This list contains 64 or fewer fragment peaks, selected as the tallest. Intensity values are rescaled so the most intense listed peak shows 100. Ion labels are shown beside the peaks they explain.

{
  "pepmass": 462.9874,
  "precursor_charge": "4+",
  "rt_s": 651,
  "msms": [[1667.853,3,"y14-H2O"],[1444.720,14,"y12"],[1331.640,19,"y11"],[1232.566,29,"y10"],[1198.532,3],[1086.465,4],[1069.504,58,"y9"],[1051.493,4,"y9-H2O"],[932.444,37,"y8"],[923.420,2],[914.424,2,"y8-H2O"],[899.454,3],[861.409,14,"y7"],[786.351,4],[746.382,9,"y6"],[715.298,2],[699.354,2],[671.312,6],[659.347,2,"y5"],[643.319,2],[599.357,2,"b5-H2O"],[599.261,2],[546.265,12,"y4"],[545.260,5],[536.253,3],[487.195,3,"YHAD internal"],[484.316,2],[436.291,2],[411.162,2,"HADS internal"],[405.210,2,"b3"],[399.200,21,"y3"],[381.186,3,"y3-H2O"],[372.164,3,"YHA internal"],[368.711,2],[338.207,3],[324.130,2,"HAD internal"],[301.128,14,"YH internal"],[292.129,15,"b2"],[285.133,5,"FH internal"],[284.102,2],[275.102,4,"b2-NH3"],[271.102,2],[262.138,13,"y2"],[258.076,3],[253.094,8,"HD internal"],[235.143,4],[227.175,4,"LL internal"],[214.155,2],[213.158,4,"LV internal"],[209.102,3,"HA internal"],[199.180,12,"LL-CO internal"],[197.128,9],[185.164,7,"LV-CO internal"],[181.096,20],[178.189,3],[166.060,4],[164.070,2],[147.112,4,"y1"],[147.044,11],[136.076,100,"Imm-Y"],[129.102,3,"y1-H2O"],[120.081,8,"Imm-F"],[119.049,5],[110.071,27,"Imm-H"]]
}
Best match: YQLLVYHADSLFHDK
Estimated probability: 0.99
Alternatives: nothing close
Calculated mass: 1847.9206 Da; Error: -0.1 ppm; Explained intensity: 81%; Backbone bonds with an ion: 13 of 14; Observed mass: 1847.920 Da; Residues the ladder does not order: Y1-Q2

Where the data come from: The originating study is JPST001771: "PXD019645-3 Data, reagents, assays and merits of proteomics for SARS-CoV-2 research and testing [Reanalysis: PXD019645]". Sample conditions: material: cells. Enzyme: trypsin. Note that the instrument was Orbitrap Fusion Lumos.